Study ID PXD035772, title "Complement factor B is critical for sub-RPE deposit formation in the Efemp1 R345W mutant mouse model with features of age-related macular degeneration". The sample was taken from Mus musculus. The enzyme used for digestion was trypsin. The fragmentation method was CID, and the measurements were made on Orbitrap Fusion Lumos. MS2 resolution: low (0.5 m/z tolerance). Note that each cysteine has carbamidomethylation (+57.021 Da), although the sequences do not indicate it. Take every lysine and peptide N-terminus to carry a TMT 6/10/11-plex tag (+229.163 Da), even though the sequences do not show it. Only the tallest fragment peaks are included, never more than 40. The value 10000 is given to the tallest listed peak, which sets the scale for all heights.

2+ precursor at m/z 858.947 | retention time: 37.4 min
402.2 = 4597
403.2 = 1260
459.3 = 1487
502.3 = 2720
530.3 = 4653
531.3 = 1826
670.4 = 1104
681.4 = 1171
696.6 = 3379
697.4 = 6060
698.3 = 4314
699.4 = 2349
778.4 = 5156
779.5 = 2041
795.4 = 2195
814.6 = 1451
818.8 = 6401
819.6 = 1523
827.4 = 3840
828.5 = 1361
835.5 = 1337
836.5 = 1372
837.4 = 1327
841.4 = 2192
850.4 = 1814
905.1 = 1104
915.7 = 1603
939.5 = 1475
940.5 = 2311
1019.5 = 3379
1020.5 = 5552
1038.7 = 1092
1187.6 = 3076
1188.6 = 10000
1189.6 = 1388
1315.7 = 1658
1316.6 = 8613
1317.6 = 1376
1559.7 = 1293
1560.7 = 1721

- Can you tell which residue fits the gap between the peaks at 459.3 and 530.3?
  Observed difference: 71.0. Matching residue: alanine (A). Residue mass: 71.0.

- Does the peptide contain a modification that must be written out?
  No modification to report.

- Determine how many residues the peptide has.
  Residues: 17.

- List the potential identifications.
  GDGAPAPSGPPPPGTGR (firm, 99%)

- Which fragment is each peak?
  778.4 → y8+
530.3 → b4+
402.2 → b2+
1019.5 → y11+
1187.6 → y13+
502.3 → a4+
795.4 → b7+
779.5 → y8+ iso1
531.3 → b4+ iso1
1315.7 → y15+
459.3 → b3+
939.5 → b9+
835.5 → y9+
403.2 → b2+ iso1
681.4 → y7+
670.4 → a6+